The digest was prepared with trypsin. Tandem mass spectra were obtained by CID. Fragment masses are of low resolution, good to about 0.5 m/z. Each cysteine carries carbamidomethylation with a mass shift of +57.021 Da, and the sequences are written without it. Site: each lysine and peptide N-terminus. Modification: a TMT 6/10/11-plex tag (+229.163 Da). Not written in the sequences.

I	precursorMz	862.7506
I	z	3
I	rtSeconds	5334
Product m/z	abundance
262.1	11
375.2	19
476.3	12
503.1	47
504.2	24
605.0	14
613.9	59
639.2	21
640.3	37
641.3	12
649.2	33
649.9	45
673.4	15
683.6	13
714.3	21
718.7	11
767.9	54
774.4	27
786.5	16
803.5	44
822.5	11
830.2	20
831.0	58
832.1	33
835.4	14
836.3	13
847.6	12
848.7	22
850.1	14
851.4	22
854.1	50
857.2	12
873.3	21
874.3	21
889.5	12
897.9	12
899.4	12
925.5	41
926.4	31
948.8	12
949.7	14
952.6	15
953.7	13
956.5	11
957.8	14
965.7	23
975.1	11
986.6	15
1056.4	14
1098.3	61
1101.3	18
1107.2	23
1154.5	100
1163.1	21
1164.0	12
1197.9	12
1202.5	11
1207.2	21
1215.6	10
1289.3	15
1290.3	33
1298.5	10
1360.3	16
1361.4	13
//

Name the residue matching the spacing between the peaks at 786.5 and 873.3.
Subtraction gives 86.8, which matches the residue mass of serine (S) (87.0).

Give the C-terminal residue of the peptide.
Arginine [R].

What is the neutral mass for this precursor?
Taking the proton mass 1.00728 off the m/z and then multiplying by 3 gives 2585.230 Da.

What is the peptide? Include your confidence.
  DASPGGPGGPGFASTDISM[Oxidation]YTLSR: 99%

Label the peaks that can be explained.
262.1: y2, 375.2: y3, 476.3: y4, 503.1: b3, 613.9: b12²⁺, 639.2: y5, 640.3: b13-H2O²⁺, 649.2: b13²⁺, 714.3: b6, 786.5: y6, 822.5: y15-H2O²⁺, 831.0: y15²⁺, 873.3: y7, 925.5: b9, 956.5: y19-H2O²⁺, 965.7: y19²⁺ or b19-H2O²⁺, 986.6: y8, 1056.4: b20²⁺, 1101.3: y9, 1163.1: b22²⁺, 1202.5: y10, 1289.3: y11

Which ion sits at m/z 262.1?
The m/z 262.1 peak is y2, meaning the last 2 residues (SR), charge 1+.

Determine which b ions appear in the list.
b3, b6, b9, b12, b13, b20 and b22.

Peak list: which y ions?
y2, y3, y4, y5, y6, y7, y8, y9, y10, y11 and y15.

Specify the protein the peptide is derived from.
Voltage-dependent calcium channel gamma-8 subunit (CACNG8, Q8WXS5, Homo sapiens), residues 288 to 311; number of other genes with the same peptide: 1.